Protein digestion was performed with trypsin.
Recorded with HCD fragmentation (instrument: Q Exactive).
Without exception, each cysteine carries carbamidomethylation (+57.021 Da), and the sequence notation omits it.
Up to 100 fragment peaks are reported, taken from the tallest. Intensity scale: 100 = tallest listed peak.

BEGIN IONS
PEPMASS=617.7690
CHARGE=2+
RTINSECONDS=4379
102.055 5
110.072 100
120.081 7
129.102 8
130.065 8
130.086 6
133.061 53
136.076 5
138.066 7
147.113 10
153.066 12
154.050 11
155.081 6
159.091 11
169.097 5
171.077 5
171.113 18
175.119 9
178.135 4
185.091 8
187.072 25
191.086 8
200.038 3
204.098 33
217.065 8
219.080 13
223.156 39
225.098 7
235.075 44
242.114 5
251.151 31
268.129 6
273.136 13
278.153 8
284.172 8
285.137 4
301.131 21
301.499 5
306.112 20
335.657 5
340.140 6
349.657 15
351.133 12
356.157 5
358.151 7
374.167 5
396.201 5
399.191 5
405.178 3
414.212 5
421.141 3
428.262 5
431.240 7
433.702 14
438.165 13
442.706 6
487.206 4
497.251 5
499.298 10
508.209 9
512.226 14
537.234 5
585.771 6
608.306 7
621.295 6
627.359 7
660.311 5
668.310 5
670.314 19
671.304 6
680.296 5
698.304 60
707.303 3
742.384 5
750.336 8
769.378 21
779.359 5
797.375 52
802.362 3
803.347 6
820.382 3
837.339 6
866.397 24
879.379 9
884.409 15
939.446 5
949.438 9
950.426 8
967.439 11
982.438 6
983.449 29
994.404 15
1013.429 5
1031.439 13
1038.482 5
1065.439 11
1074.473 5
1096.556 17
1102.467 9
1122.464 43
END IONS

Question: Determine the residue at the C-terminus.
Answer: The residue is asparagine (N).

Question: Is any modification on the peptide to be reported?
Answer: Yes. On the peptide: oxidation on M9.

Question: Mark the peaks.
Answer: [(133.06, "y1 +N"), (204.10, "y2 +A"), (351.13, "y3 +M(+15.99)"), (438.17, "y4 +S"), (537.23, "y5 +V"), (301.13, "b2 +HY"), (358.15, "b3 +G"), (512.23, "b5 +PG"), (698.30, "b6 +W"), (349.66, "b6(2+)"), (797.38, "b7 +V"), (399.19, "b7(2+)"), (884.41, "b8 +S"), (442.71, "b8(2+)"), (1031.44, "b9 +M(+15.99)"), (187.07, "y2-NH3"), (374.17, "y4-CH4SO"), (421.14, "y4-NH3"), (340.14, "b3-H2O"), (680.30, "b6-H2O"), (779.36, "b7-H2O"), (866.40, "b8-H2O"), (433.70, "b8-H2O(2+)"), (967.44, "b9-CH4SO"), (1013.43, "b9-H2O"), (1038.48, "b10-CH4SO"), (273.14, "a2"), (670.31, "a6"), (769.38, "a7"), (585.77, "parent-CH4SO(2+)"), (155.08, "internal-GP"), (191.09, "internal-M(+15.99)A-CO"), (217.07, "internal-SM(+15.99)-H2O"), (219.08, "internal-M(+15.99)A"), (235.08, "internal-SM(+15.99)"), (306.11, "internal-SM(+15.99)A"), (405.18, "internal-VSM(+15.99)A"), (110.07, "H immonium"), (136.08, "Y immonium"), (159.09, "W immonium")]

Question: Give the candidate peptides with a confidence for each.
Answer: HYGPGWVSM(+15.99)AN (99%)

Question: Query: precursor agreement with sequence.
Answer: The calculated m/z equals 617.7691; accordingly, the error equals -0.2 ppm.

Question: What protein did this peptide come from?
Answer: Peptidyl-prolyl cis-trans isomerase B (PPIB, P24367, Gallus gallus), residues 123 to 133 (other genes whose proteins hold it: 7).

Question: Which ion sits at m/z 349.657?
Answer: Ion: b6(2+). m/z: 349.657. Corresponds to the first 6 residues (HYGPGW), charge 2+.